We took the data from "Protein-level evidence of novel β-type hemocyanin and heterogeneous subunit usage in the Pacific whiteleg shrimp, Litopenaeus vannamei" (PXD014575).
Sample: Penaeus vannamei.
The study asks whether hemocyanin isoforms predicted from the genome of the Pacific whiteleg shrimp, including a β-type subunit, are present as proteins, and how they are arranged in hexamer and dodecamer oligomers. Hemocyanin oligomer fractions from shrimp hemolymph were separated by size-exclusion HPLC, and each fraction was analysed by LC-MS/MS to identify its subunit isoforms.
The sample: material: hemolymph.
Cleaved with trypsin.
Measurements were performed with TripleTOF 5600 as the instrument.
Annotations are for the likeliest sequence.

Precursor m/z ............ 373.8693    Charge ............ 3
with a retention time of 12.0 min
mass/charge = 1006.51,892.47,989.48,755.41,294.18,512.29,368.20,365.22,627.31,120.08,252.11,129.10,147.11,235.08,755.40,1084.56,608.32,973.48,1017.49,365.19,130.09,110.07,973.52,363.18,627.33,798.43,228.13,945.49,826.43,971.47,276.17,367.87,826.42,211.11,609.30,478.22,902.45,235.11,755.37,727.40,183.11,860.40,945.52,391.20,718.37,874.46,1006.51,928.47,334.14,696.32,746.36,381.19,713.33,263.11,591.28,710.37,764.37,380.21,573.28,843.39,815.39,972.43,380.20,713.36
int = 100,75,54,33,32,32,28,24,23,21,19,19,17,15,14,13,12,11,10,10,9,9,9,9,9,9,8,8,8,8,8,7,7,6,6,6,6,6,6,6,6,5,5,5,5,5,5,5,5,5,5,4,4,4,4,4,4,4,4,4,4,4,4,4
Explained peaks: 147.11 y1 +K | 294.18 y2 +F | 365.22 y3 +A | 183.11 y3^2 | 512.29 y4 +F | 627.31 y5 +D | 755.41 y6 +K | 892.47 y7 +H | 1006.51 y8 +N | 228.13 b2 +LN | 365.19 b3 +H | 608.32 b5 +KD | 826.42 b7 +FA | 973.48 b8 +F | 129.10 y1-H2O | 130.09 y1-NH3 | 276.17 y2-H2O | 609.30 y5-H2O | 874.46 y7-H2O | 989.48 y8-NH3 | 211.11 b2-NH3 | 591.28 b5-NH3 | 367.87 parent-H2O^3 | 368.20 parent-NH3^3 | 252.11 internal NH | 381.19 internal HKD | 110.07 H immonium | 120.08 F immonium
Ranking:
* LNHKDFAFK, 0.99
Chemical formula: C53H78N14O13 | Monoisotopic mass: 1118.5873 Da | Error: -1.1 ppm | Explained intensity: 72% | Backbone bonds with an ion: 8 of 8 | Source protein: Hemocyanin (C7M84_018725, A0A3R7P7W3) | Protein positions: 469-477 | Organism: Penaeus vannamei | Measured neutral mass: 1118.586 Da | Residues the ladder does not order: none